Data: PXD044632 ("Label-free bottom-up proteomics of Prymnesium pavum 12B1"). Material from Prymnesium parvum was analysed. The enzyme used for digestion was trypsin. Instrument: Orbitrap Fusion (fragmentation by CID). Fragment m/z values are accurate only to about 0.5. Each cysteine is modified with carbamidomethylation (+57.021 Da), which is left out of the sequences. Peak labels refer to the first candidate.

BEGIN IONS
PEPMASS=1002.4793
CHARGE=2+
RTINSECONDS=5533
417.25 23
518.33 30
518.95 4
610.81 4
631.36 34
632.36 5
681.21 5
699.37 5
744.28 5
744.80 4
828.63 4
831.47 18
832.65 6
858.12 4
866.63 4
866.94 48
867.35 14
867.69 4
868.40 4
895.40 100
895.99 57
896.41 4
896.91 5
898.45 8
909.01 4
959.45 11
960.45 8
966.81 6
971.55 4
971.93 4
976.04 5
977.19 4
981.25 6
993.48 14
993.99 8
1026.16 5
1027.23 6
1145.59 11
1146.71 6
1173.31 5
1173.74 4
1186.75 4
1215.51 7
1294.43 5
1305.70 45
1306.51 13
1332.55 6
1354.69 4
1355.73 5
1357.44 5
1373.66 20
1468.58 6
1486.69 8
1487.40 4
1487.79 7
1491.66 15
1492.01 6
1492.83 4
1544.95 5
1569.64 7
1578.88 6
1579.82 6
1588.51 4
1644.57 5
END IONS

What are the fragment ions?
m/z 417.25: y4
m/z 518.33: y5
m/z 631.36: y6
m/z 831.47: y8
m/z 959.45: y9
m/z 1145.59: y11
m/z 1305.70: y12
m/z 1491.66: y13
m/z 1578.88: y14
m/z 866.94: y16²⁺
m/z 895.40: y17²⁺
m/z 699.37: b7
m/z 1373.66: b13
m/z 1486.69: b14
m/z 898.45: b9-H2O
m/z 1355.73: b13-H2O
m/z 993.48: parent-H2O²⁺
m/z 632.36: y6 isotope
m/z 832.65: y8 isotope
m/z 960.45: y9 isotope
m/z 1146.71: y11 isotope
m/z 1306.51: y12 isotope
m/z 1579.82: y14 isotope

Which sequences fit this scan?
TLGPGSWCGEQSLLTGNAR
Reliability: secure
Competing matches: none

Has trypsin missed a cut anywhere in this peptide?
None.